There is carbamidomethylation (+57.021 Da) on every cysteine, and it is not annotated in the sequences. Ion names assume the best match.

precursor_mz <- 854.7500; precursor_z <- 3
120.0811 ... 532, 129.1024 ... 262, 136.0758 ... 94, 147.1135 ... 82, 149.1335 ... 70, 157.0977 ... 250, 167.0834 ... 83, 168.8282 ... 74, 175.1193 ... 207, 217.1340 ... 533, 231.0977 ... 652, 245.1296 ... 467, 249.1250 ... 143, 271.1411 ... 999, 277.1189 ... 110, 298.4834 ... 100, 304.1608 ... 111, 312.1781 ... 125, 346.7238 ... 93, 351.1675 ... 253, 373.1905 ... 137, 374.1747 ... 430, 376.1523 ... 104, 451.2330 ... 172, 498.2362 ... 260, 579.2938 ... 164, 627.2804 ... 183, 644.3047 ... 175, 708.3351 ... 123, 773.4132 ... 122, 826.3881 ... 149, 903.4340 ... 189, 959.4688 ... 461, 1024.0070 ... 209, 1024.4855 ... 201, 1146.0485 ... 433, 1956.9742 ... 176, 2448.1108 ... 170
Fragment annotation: 120.0811 imm. F | 129.1024 a2 | 157.0977 b2 | 175.1193 y1 | 217.1340 PF-CO internal | 245.1296 PF internal | 249.1250 FE-CO internal | 271.1411 b3 | 277.1189 FE internal | 304.1608 y2 | 351.1675 b4-NH3 | 374.1747 PFE internal | 451.2330 y3 | 498.2362 b5-NH3 | 579.2938 y4 | 627.2804 b6-NH3 | 644.3047 b6 | 708.3351 y5 | 959.4688 y16^2+ | 1024.0070 y17^2+ | 1146.0485 y19^2+
Candidate: VGNPFELDTQQGPQVDKEQFER isolated at M+1
Confidence: 0.90
Mods: none | Chemical formula: C111H169N31O39 | Monoisotopic mass: 2560.2194 Da | Source protein: Aldehyde dehydrogenase X, mitochondrial (ALDH1B1, P30837) | Order taken from the database: V1-G2, P4-F5, L7-K17

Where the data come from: Taxonomy: Homo sapiens. Peptides were produced with trypsin as the protease. The data were collected using HCD fragmentation.